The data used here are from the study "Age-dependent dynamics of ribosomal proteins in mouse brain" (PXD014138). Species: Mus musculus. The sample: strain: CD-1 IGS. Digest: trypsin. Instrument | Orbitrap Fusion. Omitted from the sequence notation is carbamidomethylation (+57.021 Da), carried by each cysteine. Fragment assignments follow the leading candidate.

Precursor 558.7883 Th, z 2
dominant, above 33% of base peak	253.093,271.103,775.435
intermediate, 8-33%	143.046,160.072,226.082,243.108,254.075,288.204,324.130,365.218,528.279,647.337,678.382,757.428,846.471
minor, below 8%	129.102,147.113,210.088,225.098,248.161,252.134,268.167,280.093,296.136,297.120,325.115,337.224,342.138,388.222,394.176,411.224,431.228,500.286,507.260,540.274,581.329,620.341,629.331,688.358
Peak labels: y1-H2O (129.10); b1 (143.05); y1 (147.11); a2 (243.11); y2 (248.16); int PPG (252.13); b2-H2O (253.09); b2-NH3 (254.08); int PGL (268.17); b2 (271.10); b3-H2O (324.13); b3-NH3 (325.12); b3 (342.14); int PPGL (365.22); y7(2+) (388.22); y3 (411.22); int PGLY (431.23); int PPGLY (528.28); y5 (581.33); int PPGLYT (629.33); y6 (678.38); y7-H2O (757.43); y7 (775.44); y8 (846.47)
Ranked matches:
1. (+27.99)-NQAPPGLYTK | 0.50
Neutral mass: 1115.562 Da